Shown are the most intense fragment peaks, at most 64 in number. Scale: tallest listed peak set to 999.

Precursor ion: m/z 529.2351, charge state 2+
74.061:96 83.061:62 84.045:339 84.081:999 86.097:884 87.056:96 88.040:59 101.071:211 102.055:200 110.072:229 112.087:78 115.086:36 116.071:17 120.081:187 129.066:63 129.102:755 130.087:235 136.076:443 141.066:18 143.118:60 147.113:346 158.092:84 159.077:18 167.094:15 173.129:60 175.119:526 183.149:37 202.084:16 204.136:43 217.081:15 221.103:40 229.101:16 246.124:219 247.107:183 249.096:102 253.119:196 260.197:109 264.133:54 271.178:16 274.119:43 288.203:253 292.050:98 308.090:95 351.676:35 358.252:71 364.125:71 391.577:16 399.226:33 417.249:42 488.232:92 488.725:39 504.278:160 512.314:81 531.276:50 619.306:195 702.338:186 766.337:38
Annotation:
immonium E-H2O 84.045
immonium L/I 86.097
immonium D 88.040
a1 101.071
immonium E 102.055
immonium R-NH3 112.087
immonium Y 136.076
y1-NH3 158.092
y1 175.119
a2 264.133
y2-NH3 271.178
b2-H2O 274.119
y2 288.203
y3 417.249
y4 504.278
y5 619.306
y6-CH4SO 702.338
y6 766.337
First choice: QYM(+15.99)DSEIR (0.99)
Modifications: oxidation on M3
Explained intensity: 44%
Bond coverage: 6 of 7
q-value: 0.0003
Neutral mass: 1056.456 Da
Order not fixed by the main ion series: Q1-Y2

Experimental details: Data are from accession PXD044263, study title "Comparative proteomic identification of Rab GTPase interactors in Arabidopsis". The sample was prepared from Arabidopsis thaliana. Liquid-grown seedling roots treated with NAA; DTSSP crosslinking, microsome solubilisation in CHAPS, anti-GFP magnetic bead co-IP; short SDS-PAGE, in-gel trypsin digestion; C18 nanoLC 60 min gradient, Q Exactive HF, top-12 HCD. Digested with trypsin.